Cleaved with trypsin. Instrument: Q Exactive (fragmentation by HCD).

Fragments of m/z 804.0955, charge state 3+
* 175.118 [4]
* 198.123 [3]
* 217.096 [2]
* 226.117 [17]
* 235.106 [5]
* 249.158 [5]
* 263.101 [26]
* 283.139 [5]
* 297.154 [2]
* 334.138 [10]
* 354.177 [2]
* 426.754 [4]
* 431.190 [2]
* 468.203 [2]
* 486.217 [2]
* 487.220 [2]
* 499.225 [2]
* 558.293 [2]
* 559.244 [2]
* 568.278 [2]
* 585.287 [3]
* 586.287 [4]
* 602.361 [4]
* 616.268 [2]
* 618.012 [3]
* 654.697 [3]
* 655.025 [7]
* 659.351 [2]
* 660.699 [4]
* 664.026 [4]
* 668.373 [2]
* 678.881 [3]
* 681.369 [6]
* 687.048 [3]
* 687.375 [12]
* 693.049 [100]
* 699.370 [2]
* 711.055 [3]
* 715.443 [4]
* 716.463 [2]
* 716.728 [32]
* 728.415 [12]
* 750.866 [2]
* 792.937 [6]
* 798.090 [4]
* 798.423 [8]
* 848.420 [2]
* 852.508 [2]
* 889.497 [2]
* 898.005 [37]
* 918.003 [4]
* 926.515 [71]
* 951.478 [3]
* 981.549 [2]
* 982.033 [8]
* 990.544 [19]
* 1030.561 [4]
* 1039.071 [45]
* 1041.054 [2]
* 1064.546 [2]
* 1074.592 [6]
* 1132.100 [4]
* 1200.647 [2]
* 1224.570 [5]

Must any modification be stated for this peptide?
No, none to report.

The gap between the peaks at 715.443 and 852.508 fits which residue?
Measured gap 137.065 versus residue mass 137.059: a match to histidine (H).

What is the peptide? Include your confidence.
FDAPQGPIEVRPNHHISQIVR (confidence 0.99)

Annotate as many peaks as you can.
175.118 (y1) | 198.123 (internal-PQ-CO) | 226.117 (internal-PQ) | 235.106 (a2) | 263.101 (b2) | 283.139 (internal-PQG) | 297.154 (internal-APQ) | 334.138 (b3) | 354.177 (internal-APQG) | 426.754 (y7++) | 431.190 (b4) | 486.217 (internal-PNHH) | 559.244 (b5) | 602.361 (y5) | 616.268 (b6) | 678.881 (y11++) | 693.049 (y18+++) | 715.443 (y6) | 716.728 (y19+++) | 728.415 (y12++) | 792.937 (y13++) | 798.090 (parent-H2O+++) | 798.423 (parent-NH3+++) | 848.420 (b15++) | 852.508 (y7) | 889.497 (y15-NH3++) | 898.005 (y15++) | 918.003 (y16-NH3++) | 926.515 (y16++) | 982.033 (y17-NH3++) | 990.544 (y17++) | 1030.561 (y18-NH3++) | 1039.071 (y18++) | 1074.592 (y19++) | 1132.100 (y20++) | 1200.647 (y10)